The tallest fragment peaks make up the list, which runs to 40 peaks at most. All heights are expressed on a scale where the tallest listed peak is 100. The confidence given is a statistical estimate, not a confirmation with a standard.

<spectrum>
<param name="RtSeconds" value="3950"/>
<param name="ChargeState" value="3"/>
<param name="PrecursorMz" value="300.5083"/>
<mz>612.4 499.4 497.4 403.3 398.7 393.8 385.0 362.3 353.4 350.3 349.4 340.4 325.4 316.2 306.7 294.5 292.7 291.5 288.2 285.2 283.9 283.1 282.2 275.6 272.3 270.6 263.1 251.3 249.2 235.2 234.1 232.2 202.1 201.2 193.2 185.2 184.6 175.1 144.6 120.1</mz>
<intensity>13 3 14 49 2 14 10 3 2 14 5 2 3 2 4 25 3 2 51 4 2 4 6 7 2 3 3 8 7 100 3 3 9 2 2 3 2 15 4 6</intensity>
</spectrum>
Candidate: IHVFDIR
Confidence in the match: secure, 99%
Molecular formula: C42H66N12O10 | Theoretical neutral mass: 898.5025 Da | Bond coverage: 6 of 6 | Protein match: Putative formate dehydrogenase SAV2309 (SAV2309, Q931G2) | Position in protein: 449-455 | Organism: Staphylococcus aureus | Stretches of unproven order: none
Ion assignments:
y_1	175.1
y_2	288.2
y_3	403.3
y_3^2	202.1
y_5^2	325.4
y_6^2	393.8
b_2	251.3
b_3	350.3
b_4	497.4
b_4^2	249.2
b_5	612.4
b_5^2	306.7
y_6-H2O^2	385.0
parent-H2O^3	294.5
Imm-F	120.1

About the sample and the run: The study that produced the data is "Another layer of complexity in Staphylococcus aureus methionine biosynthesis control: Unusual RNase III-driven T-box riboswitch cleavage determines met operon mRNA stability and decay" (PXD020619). The sample was prepared from Staphylococcus aureus subsp. aureus str. Newman. The digestion used trypsin. Fragmentation was done with CID. Expect fragment mass errors of up to 0.5 m/z.